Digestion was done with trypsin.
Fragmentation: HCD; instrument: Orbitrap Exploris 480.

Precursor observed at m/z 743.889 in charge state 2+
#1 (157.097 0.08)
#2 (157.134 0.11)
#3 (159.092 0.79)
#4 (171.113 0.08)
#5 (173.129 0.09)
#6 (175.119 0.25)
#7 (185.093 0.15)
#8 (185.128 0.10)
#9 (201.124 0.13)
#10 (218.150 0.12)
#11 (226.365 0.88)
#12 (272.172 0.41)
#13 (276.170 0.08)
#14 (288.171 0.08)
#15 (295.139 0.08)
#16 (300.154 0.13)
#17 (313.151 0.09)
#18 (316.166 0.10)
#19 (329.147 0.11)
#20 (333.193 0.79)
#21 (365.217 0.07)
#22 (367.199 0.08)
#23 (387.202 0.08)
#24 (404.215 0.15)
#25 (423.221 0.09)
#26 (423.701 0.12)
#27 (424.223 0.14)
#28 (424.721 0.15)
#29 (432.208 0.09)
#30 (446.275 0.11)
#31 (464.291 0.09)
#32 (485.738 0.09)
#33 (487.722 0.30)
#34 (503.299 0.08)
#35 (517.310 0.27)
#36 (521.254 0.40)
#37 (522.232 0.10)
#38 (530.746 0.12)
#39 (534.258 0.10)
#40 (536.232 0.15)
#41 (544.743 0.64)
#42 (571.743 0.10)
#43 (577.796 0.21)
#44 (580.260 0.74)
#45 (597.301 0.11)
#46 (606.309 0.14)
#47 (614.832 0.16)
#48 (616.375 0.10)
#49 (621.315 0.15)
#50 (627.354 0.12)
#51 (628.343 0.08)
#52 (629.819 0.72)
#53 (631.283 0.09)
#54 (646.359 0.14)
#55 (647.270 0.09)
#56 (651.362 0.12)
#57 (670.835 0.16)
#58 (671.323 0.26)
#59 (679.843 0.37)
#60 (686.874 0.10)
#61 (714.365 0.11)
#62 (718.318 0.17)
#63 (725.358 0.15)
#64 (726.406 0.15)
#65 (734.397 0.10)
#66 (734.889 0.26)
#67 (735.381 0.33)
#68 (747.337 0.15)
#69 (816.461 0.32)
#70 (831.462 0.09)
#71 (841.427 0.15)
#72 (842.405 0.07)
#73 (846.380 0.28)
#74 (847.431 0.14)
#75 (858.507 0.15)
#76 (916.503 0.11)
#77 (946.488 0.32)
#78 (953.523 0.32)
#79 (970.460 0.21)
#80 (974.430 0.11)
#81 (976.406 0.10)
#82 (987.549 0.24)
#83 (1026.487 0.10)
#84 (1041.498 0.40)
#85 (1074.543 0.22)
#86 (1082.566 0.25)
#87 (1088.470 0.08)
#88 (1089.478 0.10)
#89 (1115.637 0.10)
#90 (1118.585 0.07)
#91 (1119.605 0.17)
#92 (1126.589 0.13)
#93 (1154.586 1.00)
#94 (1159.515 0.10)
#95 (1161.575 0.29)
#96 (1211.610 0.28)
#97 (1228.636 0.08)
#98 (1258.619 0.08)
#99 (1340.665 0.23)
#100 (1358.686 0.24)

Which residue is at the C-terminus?
The residue is lysine (K).

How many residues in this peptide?
12 amino acid residues.

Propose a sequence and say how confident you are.
1. KFEEHAVEALWK 0.99

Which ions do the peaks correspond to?
159.092 is imm W | 171.113 is AV internal | 276.170 is b2 | 300.154 is AVE internal | 316.166 is y2-NH3 | 333.193 is y2 | 387.202 is b3-H2O | 446.275 is y3 | 485.738 is b8 2+ | 517.310 is y4 | 521.254 is b9 2+ | 534.258 is b4 | 577.796 is b10 2+ | 597.301 is y10-H2O 2+ | 606.309 is y10 2+ | 628.343 is y5-H2O | 646.359 is y5 | 670.835 is b11 2+ | 671.323 is b5 | 679.843 is y11 2+ | 734.889 is precursor-H2O 2+ | 735.381 is precursor-NH3 2+ | 816.461 is y7 | 841.427 is b7 | 953.523 is y8 | 970.460 is b8 | 1041.498 is b9 | 1082.566 is y9 | 1126.589 is a10 | 1154.586 is b10 | 1211.610 is y10 | 1340.665 is b11 | 1358.686 is y11
Likely co-fragmented peptide: LAGEKEELLSQIR [z=2] - 175.119 is y1 | 185.128 is b2 | 503.299 is y4 | 616.375 is y5 | 858.507 is y7 | 987.549 is y8